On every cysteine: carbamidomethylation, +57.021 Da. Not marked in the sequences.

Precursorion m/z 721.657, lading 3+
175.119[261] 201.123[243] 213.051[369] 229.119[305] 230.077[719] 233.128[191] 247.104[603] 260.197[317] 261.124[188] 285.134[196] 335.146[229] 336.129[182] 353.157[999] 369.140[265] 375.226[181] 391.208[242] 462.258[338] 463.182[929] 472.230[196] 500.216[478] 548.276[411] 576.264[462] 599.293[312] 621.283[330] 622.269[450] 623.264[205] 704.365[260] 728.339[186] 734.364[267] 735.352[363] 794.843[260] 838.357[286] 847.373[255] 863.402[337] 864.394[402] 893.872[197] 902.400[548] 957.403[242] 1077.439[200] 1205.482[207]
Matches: {"TNHFVEGGDFGNREDQINN": "90%"}
Molecular formula: C90H131N29O34; Calculated mass: 2161.9413 Da; Backbone bonds with an ion: 6 of 18; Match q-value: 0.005; Source protein: Large ribosomal subunit protein uL30 (rpl-7, O01802); Residues: 220-238; Taxon: Caenorhabditis elegans; Peptide ends: one end was not made by the enzyme; Residues the ladder does not order: T1-H3, F4-V5, G7-D9, F10-D15, Q16-I17
Identified fragments: 230.077 y2-NH3; 247.104 y2; 335.146 b3-H2O; 336.129 b3-NH3; 353.157 b3; 599.293 b5; 728.339 b6; 838.357 b15^2; 893.872 b16-NH3^2; 957.403 b9

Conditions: The study's record names Caenorhabditis elegans and Homo sapiens. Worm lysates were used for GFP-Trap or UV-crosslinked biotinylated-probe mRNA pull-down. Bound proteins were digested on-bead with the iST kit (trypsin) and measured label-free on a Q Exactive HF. Proteins were cut into peptides with trypsin. Which instrument and fragmentation? Q Exactive HF and HCD.